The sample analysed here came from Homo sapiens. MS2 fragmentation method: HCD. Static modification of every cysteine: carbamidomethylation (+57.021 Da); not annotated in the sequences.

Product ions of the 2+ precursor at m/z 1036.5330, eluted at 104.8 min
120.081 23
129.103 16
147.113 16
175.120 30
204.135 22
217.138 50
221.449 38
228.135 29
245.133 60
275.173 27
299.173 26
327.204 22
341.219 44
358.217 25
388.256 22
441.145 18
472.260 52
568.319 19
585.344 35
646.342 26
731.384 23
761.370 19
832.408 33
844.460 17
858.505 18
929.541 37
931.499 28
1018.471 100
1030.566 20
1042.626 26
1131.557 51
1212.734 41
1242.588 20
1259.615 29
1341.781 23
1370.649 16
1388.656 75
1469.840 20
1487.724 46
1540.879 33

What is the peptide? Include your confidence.
MLLNLVEQLGEADEELAGK
Confidence: confident, 99%

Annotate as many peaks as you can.
147.113: y1+
204.135: y2+
275.173: y3+
388.256: y4+
646.342: y6+
761.370: y7+
832.408: y8+
1018.471: y10+
1131.557: y11+
1259.615: y12+
1388.656: y13+
1487.724: y14+
245.133: b2+
358.217: b3+
472.260: b4+
585.344: b5+
129.103: y1-H2O+
1242.588: y12-NH3+
1370.649: y13-H2O+
568.319: b5-NH3+
217.138: a2+
228.135: internal LN
327.204: internal NLV
341.219: internal LLN
Likely interfering peptide: GLQYAAQEGLLALQSELLR (2+), giving y1+ 175.120, b3+ 299.173, y7+ 858.505, y8+ 929.541, y9+ 1042.626, y11+ 1212.734, y12+ 1341.781, y13+ 1469.840, y14+ 1540.879